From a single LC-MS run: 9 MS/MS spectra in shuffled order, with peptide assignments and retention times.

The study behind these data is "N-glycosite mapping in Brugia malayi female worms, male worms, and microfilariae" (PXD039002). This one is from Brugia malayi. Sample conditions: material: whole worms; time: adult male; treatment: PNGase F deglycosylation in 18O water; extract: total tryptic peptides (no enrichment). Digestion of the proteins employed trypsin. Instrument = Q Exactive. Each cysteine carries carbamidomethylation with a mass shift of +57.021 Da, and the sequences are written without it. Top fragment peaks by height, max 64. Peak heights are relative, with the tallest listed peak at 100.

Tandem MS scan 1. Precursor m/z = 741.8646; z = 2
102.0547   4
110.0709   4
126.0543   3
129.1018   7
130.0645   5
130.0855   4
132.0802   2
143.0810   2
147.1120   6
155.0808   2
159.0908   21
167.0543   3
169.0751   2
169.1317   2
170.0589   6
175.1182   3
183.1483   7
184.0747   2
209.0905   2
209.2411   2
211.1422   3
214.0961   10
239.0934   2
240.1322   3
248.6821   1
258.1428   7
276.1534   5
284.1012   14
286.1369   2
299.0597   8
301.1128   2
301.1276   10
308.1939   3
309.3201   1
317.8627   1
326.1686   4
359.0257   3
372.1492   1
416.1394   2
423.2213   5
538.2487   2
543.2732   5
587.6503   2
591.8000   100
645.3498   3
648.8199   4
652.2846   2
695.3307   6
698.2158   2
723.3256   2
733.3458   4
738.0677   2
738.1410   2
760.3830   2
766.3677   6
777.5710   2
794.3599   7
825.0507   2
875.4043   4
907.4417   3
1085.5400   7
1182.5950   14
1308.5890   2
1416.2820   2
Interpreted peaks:
y1: 147.1120
y2: 276.1534
y7: 645.3498
y8: 760.3830
y9: 875.4043
y11: 1085.5400
y11²⁺: 543.2732
y12: 1182.5950
y12²⁺: 591.8000
y13²⁺: 648.8199
b2: 301.1276
y1-H2O: 129.1018
y1-NH3: 130.0855
y2-H2O: 258.1428
b2-NH3: 284.1012
p-NH3²⁺: 733.3458
AA internal: 143.0810
PL-CO internal: 183.1483
PL internal: 211.1422
DGGA internal: 301.1128
PPL internal: 308.1939
PLD internal: 326.1686
PPLD internal: 423.2213
PPLDD internal: 538.2487
immonium E: 102.0547
immonium W: 159.0908
Call: WNPPLDDGGAAIEK
Certainty: 0.99
Eluted at 125.4 min

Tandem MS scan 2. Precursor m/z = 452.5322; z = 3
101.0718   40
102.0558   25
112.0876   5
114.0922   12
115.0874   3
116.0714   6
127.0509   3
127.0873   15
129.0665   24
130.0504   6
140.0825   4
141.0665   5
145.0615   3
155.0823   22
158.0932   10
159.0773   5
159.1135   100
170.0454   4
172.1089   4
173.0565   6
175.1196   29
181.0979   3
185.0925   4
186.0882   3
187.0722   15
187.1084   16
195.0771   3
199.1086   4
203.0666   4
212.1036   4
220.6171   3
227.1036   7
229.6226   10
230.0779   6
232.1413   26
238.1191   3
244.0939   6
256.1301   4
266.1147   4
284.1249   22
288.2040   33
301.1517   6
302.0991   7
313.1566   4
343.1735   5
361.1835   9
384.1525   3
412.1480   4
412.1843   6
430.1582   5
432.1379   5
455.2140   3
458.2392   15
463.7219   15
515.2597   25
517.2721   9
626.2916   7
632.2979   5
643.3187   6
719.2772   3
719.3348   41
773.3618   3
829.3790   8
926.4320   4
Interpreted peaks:
y1: 175.1196
y2: 232.1413
y3: 361.1835
y3²⁺: 181.0979
y4: 458.2392
y4²⁺: 229.6226
y5: 515.2597
y6: 643.3187
y8: 829.3790
y9: 926.4320
y9²⁺: 463.7219
b2: 129.0665
b3: 244.0939
b5: 430.1582
y1-NH3: 158.0932
y3-H2O: 343.1735
y4-H2O²⁺: 220.6171
y6-NH3: 626.2916
y6-H2O²⁺: 313.1566
b5-H2O: 412.1480
a2: 101.0718
GEP-H2O internal: 266.1147
GEP internal: 284.1249
DGE internal: 302.0991
PGEQ internal: 412.1843
immonium E: 102.0558
immonium R-NH3: 112.0876
Call: GADGEPGEQGPEGR
Certainty: 0.99
Eluted at 25.5 min

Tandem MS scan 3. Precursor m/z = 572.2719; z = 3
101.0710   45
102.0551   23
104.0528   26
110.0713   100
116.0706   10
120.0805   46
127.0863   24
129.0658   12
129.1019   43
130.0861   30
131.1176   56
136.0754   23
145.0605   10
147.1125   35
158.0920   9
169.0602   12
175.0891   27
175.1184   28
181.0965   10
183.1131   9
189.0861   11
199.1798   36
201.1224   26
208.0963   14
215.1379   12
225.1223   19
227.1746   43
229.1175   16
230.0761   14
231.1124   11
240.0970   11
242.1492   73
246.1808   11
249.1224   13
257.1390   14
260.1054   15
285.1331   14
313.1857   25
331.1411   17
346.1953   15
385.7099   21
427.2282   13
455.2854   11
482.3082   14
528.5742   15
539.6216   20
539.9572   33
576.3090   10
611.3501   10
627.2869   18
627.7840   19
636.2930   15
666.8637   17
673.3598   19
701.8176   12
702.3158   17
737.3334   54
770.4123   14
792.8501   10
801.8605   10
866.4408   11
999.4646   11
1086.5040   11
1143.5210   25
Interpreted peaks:
y1: 147.1125
y2: 246.1808
y4: 482.3082
y5: 611.3501
y9: 999.4646
y10: 1086.5040
y11: 1143.5210
y12²⁺: 636.2930
y13²⁺: 701.8176
y14²⁺: 737.3334
b2: 242.1492
b3: 313.1857
y1-H2O: 129.1019
y1-NH3: 130.0861
y12-H2O²⁺: 627.2869
y12-NH3²⁺: 627.7840
y15-NH3²⁺: 792.8501
b2-NH3: 225.1223
QAM internal: 331.1411
immonium Q: 101.0710
immonium E: 102.0551
immonium M: 104.0528
immonium H: 110.0713
y13²⁺+i: 702.3158
Call: LQAMQGSSDADEHVVK
Certainty: 0.99
Eluted at 125.9 min

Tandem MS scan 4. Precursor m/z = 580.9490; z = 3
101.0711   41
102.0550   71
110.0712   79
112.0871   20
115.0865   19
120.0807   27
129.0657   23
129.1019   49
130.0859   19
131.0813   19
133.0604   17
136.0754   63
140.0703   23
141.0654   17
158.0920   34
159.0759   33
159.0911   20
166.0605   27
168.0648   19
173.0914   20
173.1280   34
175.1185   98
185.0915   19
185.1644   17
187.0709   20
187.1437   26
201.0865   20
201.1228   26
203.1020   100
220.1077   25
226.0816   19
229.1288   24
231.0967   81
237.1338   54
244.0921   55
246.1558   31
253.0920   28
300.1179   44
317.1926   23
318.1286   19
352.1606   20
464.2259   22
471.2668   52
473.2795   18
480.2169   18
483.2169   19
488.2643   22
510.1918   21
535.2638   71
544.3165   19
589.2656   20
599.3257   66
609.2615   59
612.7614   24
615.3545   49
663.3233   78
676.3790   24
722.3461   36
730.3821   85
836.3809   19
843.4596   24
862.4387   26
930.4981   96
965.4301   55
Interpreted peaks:
y1: 175.1185
y2: 246.1558
y3: 317.1926
y4: 464.2259
y5: 535.2638
y6: 663.3233
b2: 237.1338
b3: 352.1606
b4: 480.2169
b5: 609.2615
b6: 722.3461
b7: 836.3809
b8: 965.4301
b8²⁺: 483.2169
y1-NH3: 158.0920
y2-NH3: 229.1288
y5-CH4SO: 471.2668
y6-CH4SO: 599.3257
HDQE internal: 510.1918
immonium Q: 101.0711
immonium E: 102.0550
immonium H: 110.0712
immonium R-NH3: 112.0871
Call: VHDQEINELQAM[Oxidation]AAR
Certainty: 0.99
Eluted at 130.8 min

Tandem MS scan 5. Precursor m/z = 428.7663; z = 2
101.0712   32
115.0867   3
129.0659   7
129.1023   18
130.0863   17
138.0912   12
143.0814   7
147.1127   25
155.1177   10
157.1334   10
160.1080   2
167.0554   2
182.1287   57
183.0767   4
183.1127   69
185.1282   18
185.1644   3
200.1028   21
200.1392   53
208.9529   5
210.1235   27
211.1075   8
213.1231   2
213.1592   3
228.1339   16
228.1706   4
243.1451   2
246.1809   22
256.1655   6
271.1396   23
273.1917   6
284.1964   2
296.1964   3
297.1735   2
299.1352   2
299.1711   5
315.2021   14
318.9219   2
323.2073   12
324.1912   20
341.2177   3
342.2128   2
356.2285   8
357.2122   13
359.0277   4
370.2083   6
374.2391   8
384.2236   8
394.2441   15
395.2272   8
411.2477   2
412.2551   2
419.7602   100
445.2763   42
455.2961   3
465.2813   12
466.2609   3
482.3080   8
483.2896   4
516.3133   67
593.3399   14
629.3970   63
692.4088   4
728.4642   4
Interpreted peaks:
y1: 147.1127
y2: 246.1809
y3: 374.2391
y4: 445.2763
y5: 516.3133
y6: 629.3970
y6²⁺: 315.2021
y7: 728.4642
b2: 228.1339
b3: 341.2177
b4: 412.2551
b5: 483.2896
y1-H2O: 129.1023
y1-NH3: 130.0863
y2-H2O: 228.1706
y3-H2O: 356.2285
y3-NH3: 357.2122
b2-H2O: 210.1235
b2-NH3: 211.1075
b3-H2O: 323.2073
b3-NH3: 324.1912
b4-H2O: 394.2441
b4-NH3: 395.2272
b5-H2O: 465.2813
b5-NH3: 466.2609
b6-H2O: 593.3399
b7-H2O: 692.4088
a1: 101.0712
a2: 200.1392
a5: 455.2961
p-H2O²⁺: 419.7602
AA-CO internal: 115.0867
AA internal: 143.0814
LA-CO internal: 157.1334
LA internal: 185.1282
VL-CO internal: 185.1644
AQ internal: 200.1028
VL internal: 213.1592
LAA internal: 256.1655
AAQ internal: 271.1396
VLA internal: 284.1964
AQV internal: 299.1711
AAQV internal: 370.2083
LAAQ internal: 384.2236
Call: QVLAAQVK
Certainty: 0.99
Eluted at 109.9 min

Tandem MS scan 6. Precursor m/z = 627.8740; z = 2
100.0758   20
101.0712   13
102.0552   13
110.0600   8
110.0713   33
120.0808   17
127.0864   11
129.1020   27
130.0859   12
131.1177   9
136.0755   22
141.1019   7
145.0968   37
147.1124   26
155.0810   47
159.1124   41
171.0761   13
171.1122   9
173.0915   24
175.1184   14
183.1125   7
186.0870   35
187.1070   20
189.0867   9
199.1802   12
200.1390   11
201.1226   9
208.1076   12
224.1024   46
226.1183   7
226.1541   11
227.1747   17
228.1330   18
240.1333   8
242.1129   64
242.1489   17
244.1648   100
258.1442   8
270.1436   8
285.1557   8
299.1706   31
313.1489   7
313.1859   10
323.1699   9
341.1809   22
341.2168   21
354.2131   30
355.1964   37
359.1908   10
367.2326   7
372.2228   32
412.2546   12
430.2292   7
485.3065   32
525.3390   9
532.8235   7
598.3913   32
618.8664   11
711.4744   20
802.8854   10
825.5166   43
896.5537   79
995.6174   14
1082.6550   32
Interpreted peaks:
y1: 147.1124
y2: 244.1648
y3: 372.2228
y4: 485.3065
y5: 598.3913
y6: 711.4744
y7: 825.5166
y8: 896.5537
y9: 995.6174
y10: 1082.6550
b2: 173.0915
b4: 359.1908
b5: 430.2292
y1-H2O: 129.1020
y1-NH3: 130.0859
y2-H2O: 226.1541
y3-H2O: 354.2131
y3-NH3: 355.1964
y10-H2O²⁺: 532.8235
b2-H2O: 155.0810
b3-H2O: 242.1129
b4-H2O: 341.1809
a2: 145.0968
p-H2O²⁺: 618.8664
SV-CO internal: 159.1124
TS-H2O internal: 171.0761
VA internal: 171.1122
AN internal: 186.0870
SV internal: 187.1070
TS internal: 189.0867
LL-CO internal: 199.1802
NL-CO internal: 200.1390
QP internal: 226.1183
LL internal: 227.1747
NL internal: 228.1330
SVA-H2O internal: 240.1333
LQ internal: 242.1489
SVA internal: 258.1442
VAN internal: 285.1557
ANL internal: 299.1706
NLL internal: 341.2168
ANLL internal: 412.2546
immonium Q: 101.0712
Call: ATSVANLLLQPK
Certainty: 0.99
Eluted at 141.5 min

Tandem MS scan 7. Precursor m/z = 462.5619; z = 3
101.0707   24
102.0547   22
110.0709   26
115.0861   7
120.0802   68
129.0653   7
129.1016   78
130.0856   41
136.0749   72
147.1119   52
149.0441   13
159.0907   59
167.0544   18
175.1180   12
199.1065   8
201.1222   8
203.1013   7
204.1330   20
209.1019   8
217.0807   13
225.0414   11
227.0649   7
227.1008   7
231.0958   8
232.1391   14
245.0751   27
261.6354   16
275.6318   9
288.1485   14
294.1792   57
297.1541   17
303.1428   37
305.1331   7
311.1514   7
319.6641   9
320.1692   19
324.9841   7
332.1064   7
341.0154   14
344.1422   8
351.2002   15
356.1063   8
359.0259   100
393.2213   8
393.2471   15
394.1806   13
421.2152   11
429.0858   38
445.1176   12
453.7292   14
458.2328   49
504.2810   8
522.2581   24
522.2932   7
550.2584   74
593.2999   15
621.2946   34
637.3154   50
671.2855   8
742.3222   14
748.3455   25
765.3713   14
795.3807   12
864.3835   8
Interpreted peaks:
y1: 147.1119
y2: 294.1792
y3: 393.2471
y4: 522.2932
y5: 637.3154
y6: 765.3713
b2: 320.1692
b3: 421.2152
b4: 550.2584
b4²⁺: 275.6318
b5: 621.2946
b5²⁺: 311.1514
b7: 864.3835
y1-H2O: 129.1016
y1-NH3: 130.0856
y4-H2O: 504.2810
y6-NH3: 748.3455
b2-NH3: 303.1428
a3: 393.2213
a5: 593.2999
TE-CO internal: 203.1013
DE-CO internal: 217.0807
DE-H2O internal: 227.0649
TE internal: 231.0958
DE internal: 245.0751
DEV internal: 344.1422
RTEA internal: 458.2328
immonium Q: 101.0707
immonium E: 102.0547
immonium F: 120.0802
immonium Y: 136.0749
Call: YRTEAQDEVFK
Certainty: 0.99
Eluted at 135.6 min

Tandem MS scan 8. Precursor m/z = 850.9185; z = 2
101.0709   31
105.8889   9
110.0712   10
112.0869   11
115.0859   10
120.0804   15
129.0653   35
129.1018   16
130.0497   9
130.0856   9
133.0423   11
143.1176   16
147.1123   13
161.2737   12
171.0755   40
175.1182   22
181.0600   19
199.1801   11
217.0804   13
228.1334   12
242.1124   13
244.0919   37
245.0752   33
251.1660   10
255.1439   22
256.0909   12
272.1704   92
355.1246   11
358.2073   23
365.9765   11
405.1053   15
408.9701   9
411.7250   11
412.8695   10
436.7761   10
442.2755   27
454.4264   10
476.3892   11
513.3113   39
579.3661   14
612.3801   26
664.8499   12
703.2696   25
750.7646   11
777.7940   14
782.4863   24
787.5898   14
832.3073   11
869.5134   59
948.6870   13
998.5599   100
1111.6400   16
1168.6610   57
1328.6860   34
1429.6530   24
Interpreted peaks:
y1: 175.1182
y2: 272.1704
y4: 442.2755
y5: 513.3113
y6: 612.3801
y8: 782.4863
y9: 869.5134
y10: 998.5599
y11: 1111.6400
y12: 1168.6610
y13: 1328.6860
y13²⁺: 664.8499
b2: 129.0653
b3: 244.0919
b7: 703.2696
b8: 832.3073
b15: 1429.6530
y2-NH3: 255.1439
b4-H2O: 355.1246
a2: 101.0709
ES internal: 217.0804
VAG internal: 228.1334
DE internal: 245.0752
DEC internal: 405.1053
immonium R-NH3: 112.0869
immonium C(cam): 133.0423
Call: GADECGIESGIVAGIPR
Certainty: 0.99
Eluted at 131.2 min

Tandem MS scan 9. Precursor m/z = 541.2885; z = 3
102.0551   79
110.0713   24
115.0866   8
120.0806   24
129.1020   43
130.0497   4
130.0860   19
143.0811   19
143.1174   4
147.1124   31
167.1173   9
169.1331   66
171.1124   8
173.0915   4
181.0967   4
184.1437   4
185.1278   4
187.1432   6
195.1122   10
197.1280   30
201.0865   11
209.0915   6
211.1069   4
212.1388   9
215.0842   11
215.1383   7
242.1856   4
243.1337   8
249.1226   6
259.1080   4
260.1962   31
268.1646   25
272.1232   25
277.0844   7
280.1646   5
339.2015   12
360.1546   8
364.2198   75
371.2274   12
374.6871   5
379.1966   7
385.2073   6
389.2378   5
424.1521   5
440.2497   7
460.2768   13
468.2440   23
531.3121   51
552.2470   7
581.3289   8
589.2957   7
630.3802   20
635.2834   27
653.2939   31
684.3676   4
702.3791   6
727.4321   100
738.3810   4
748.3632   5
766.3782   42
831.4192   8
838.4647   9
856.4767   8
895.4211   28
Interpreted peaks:
y1: 147.1124
y2: 260.1962
y3: 389.2378
y4: 460.2768
y5: 531.3121
y6: 630.3802
y7: 727.4321
y7²⁺: 364.2198
y8: 856.4767
b4: 552.2470
b5: 653.2939
b6: 766.3782
b7: 895.4211
b13²⁺: 738.3810
y1-H2O: 129.1020
y1-NH3: 130.0860
y2-H2O: 242.1856
y3-H2O: 371.2274
y8-H2O: 838.4647
b2-CH4SO: 212.1388
b2-NH3: 259.1080
b5-CH4SO: 589.2957
b5-H2O: 635.2834
b6-CH4SO: 702.3791
b6-H2O: 748.3632
b6-H2O²⁺: 374.6871
b7-CH4SO: 831.4192
AA-CO internal: 115.0866
AA internal: 143.0811
VA-CO internal: 143.1174
PV-CO internal: 169.1331
VA internal: 171.1124
AE-CO internal: 173.0915
TL-CO internal: 187.1432
PV internal: 197.1280
AE internal: 201.0865
TL internal: 215.1383
LE internal: 243.1337
FT internal: 249.1226
PVA internal: 268.1646
AAE internal: 272.1232
M[Oxidation]E internal: 277.0844
PVAA internal: 339.2015
AAEL internal: 385.2073
M[Oxidation]EF internal: 424.1521
PVAAE internal: 468.2440
PVAAEL internal: 581.3289
immonium E: 102.0551
immonium F: 120.0806
Call: KM[Oxidation]EFTLEPVAAELK
Certainty: 0.99
Eluted at 152.0 min